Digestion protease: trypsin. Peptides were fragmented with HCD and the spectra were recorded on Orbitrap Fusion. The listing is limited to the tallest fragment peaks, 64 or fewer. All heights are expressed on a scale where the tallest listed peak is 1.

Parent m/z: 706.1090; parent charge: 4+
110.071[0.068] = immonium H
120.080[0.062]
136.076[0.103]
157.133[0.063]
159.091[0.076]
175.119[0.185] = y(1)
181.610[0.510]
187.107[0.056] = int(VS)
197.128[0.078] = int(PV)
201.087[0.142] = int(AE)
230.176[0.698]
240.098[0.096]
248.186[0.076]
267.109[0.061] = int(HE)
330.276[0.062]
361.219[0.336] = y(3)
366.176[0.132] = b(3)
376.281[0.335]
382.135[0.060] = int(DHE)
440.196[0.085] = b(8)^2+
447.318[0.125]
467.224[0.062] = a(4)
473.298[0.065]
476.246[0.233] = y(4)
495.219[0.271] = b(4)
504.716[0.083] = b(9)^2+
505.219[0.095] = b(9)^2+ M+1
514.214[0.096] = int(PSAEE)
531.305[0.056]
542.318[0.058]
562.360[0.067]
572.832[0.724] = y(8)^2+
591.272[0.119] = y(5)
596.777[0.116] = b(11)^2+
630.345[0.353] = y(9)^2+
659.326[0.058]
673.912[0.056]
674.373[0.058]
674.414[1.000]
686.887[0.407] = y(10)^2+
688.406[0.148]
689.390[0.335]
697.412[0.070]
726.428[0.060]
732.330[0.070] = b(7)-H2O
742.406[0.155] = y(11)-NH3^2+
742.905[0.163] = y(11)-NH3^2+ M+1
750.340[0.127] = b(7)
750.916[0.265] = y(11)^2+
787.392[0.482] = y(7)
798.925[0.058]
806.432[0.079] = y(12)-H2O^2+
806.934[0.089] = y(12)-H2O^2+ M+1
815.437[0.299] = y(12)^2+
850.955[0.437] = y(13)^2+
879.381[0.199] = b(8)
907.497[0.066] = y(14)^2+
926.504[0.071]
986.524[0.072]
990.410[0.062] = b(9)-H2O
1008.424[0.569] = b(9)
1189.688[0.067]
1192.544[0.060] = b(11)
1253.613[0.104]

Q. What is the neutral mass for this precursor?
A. Computed: 2820.407 Da. Method: (m/z − 1.00728) × 4.

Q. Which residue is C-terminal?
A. R = arginine.

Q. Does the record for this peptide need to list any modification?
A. Yes. Reportable: a TMT 6/10/11-plex tag on K16.

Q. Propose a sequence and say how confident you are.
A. LDHEPSAEEIAEQLDK(+229.16)PVDDVSR
Reliability: very strong, 99%
Other candidates: n/a

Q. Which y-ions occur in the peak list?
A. y1, y3, y4, y5, y7, y8, y9, y10, y11, y12, y13 and y14.

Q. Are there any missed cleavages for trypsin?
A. It has none.

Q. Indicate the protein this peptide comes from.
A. RNA polymerase sigma factor RpoS (rpoS, P13445), residues 189 to 211.